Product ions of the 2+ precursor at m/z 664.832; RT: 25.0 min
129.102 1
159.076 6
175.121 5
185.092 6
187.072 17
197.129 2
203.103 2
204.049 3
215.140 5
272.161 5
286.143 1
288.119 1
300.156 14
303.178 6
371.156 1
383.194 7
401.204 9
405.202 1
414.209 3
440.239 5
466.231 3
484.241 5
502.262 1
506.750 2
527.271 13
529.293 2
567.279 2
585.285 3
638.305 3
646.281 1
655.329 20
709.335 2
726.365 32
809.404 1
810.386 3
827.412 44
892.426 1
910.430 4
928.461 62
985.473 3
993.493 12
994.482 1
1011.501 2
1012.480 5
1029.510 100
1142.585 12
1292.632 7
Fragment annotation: 175.121 -> y1+; 303.178 -> y2+; 440.239 -> y3+; 527.271 -> y4+; 655.329 -> y5+; 726.365 -> y6+; 827.412 -> y7+; 414.209 -> y7++; 928.461 -> y8+; 1029.510 -> y9+; 1142.585 -> y10+; 187.072 -> b2+; 300.156 -> b3+; 401.204 -> b4+; 638.305 -> y5-NH3+; 709.335 -> y6-NH3+; 809.404 -> y7-H2O+; 810.386 -> y7-NH3+; 405.202 -> y7-H2O++; 1011.501 -> y9-H2O+; 1012.480 -> y9-NH3+; 506.750 -> y9-NH3++; 383.194 -> b4-H2O+; 484.241 -> b5-H2O+; 585.285 -> b6-H2O+; 159.076 -> a2+; 272.161 -> a3+; 185.092 -> int. TT-H2O; 197.129 -> int. IT-H2O; 203.103 -> int. TT; 215.140 -> int. IT
Shortlist: {"DAITTTAQSHQR": "very high, 99%"}
Elemental formula: C53H89N19O21
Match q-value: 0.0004
Measured neutral mass: 1327.649 Da
Order not shown by the fragments: D1-A2

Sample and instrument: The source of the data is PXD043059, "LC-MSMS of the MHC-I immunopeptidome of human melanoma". The sample analysed here came from Homo sapiens. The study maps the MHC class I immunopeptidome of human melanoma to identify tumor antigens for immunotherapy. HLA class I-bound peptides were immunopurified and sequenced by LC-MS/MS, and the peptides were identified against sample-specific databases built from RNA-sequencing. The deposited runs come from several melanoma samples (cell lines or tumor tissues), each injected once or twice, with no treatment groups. Conditions of this sample: extract: MHC class I immunoprecipitated peptides. The workflow contained no protease digestion step. For these measurements the instrument was orbitrap.